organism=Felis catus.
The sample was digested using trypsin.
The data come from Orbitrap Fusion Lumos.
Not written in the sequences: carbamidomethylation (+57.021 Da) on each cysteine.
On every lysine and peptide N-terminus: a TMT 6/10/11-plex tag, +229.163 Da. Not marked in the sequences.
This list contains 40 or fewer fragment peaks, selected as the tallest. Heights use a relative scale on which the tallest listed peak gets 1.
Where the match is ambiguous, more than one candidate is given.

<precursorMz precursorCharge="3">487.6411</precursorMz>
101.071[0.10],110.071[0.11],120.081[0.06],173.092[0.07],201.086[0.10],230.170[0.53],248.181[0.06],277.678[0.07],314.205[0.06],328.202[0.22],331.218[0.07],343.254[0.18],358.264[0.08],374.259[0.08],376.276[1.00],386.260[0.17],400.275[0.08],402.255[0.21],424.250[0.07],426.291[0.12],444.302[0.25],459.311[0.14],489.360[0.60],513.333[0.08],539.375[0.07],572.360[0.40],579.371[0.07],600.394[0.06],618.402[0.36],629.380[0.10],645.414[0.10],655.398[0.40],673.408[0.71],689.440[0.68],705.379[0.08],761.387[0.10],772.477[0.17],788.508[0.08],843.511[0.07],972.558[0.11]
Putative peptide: LTQTVAELK (firm, 99%)
PTMs: only the fixed ones
Theoretical neutral mass: 1459.9016 Da
Precursor mass error: -0.1 ppm
Species: Felis catus
Observed mass: 1459.901 Da
Peak assignments: 376.276 = y1; 489.360 = y2; 618.402 = y3; 689.440 = y4; 788.508 = y5; 343.254 = b1; 444.302 = b2; 572.360 = b3; 673.408 = b4; 772.477 = b5; 843.511 = b6; 972.558 = b7; 358.264 = y1-18; 600.394 = y3-18; 426.291 = b2-18; 655.398 = b4-18; 645.414 = a4; 173.092 = internal-AE-28; 201.086 = internal-AE; 101.071 = immonium Q; 230.170 = whole tag